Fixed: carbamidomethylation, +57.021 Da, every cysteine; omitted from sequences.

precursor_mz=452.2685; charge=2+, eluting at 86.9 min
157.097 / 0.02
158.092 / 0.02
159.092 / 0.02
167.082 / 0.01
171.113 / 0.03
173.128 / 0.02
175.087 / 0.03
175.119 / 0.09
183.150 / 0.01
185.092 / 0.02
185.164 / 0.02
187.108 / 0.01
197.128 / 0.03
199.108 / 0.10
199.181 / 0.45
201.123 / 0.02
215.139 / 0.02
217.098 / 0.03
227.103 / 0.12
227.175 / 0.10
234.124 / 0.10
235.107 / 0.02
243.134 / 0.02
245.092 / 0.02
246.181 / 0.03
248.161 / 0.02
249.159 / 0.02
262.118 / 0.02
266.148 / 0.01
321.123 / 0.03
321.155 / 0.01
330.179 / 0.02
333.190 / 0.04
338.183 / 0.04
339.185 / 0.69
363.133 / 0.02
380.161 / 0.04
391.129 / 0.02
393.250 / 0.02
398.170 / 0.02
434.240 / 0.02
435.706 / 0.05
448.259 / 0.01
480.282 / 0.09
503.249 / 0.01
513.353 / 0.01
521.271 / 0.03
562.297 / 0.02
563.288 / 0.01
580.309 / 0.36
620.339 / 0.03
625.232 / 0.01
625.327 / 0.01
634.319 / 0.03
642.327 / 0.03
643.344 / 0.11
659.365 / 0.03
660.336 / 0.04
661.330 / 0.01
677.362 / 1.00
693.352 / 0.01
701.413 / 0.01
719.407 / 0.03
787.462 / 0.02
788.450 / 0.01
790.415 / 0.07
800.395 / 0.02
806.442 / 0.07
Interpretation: LLPELYR (confidence 98%)
Elemental formula: C43H70N10O11
Calculated mass: 902.5226 Da
Mass error: -0.1 ppm
Matched intensity: 69%
Bonds covered: 4 of 6
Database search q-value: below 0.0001
Observed mass: 902.522 Da
Order not shown by the fragments: E4-L5
Peak identities:
- y1-NH3, 158.09
- y1, 175.12
- int PE-CO, 199.11
- a2, 199.18
- int EL-CO, 215.14
- int PE, 227.10
- b2, 227.18
- int EL, 243.13
- y2-NH3, 321.16
- y5-H2O++, 330.18
- y2, 338.18
- y5++, 339.19
- y3-NH3, 434.24
- int PELY, 503.25
- y4-H2O, 562.30
- y4-NH3, 563.29
- y4, 580.31
- y5-NH3, 660.34
- y5, 677.36

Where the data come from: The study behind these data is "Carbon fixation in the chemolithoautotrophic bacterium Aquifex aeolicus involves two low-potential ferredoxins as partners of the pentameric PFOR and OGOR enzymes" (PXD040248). The sample originates from Aquifex aeolicus. Sample details: strain: VF5; material: cells; medium: SME mineral medium with thiosulfate under H2/CO2; time: late exponential phase; extract: total protein extract (5% SDS), S-Trap digestion. The proteins were cleaved with trypsin. For these measurements the instrument was Q Exactive and fragmentation was done by HCD.